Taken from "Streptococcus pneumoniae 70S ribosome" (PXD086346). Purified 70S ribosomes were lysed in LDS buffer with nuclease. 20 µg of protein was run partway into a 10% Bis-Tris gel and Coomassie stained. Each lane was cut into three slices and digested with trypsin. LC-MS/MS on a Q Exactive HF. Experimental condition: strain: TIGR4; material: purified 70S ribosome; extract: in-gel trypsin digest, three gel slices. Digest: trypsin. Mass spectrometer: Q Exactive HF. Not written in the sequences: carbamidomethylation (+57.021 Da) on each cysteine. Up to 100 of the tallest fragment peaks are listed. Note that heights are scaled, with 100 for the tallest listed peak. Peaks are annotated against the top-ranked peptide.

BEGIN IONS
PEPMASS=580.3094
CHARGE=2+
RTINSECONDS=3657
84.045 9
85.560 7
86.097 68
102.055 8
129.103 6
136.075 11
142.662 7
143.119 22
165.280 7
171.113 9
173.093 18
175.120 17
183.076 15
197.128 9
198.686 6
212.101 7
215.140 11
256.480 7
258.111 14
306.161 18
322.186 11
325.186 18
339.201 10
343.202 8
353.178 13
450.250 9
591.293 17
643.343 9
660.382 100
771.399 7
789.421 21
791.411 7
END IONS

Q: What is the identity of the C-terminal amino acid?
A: R = arginine.

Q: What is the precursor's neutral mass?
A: Result 1158.604 Da; calc: (m/z − 1.00728) × 2.

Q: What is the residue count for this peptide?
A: Number of residues: 10.

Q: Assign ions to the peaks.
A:
  175.120 y(1)
  322.186 y(2)
  450.250 y(3)
  660.382 y(5)
  789.421 y(6)
  258.111 b(3)
  183.076 b(2)-H2O
  353.178 b(4)-H2O
  102.055 a(1)
  173.093 a(2)
  143.119 internal GL-CO
  171.113 internal GL
  339.201 internal PIQ
  84.045 immonium E-H2O
  86.097 immonium L/I

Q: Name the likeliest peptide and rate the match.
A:
- EAGLEPIQFR, 99%